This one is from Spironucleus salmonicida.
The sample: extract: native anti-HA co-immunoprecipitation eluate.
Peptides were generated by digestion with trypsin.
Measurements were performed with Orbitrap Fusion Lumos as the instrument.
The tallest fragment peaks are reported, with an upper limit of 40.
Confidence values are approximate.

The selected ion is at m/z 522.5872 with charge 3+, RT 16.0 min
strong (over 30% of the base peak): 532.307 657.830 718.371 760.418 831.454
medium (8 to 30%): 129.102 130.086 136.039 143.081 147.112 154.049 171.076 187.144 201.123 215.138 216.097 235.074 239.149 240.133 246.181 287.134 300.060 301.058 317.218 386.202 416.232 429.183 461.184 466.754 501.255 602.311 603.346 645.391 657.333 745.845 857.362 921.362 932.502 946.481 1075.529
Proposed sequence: SM[Oxidation]QKEGEDISQAVK - 99%
Modifications: oxidation on M2
Mass error: -0.3 ppm
Observed mass: 1564.740 Da
Fragment assignments:
y1-H2O 129.102
y1-NH3 130.086
y1 147.112
b2-CH4SO 171.076
int(IS) 201.123
int(SQ) 216.097
b2 235.074
y2 246.181
int(SQA) 287.134
y3 317.218
int(QKE) 386.202
b8++ 461.184
precursor-CH4SO+++ 501.255
y5 532.307
y11++ 602.311
y6 645.391
y12-H2O++ 657.333
y12-NH3++ 657.830
y7 760.418
b8-CH4SO 857.362
b8 921.362
y9 946.481
y10 1075.529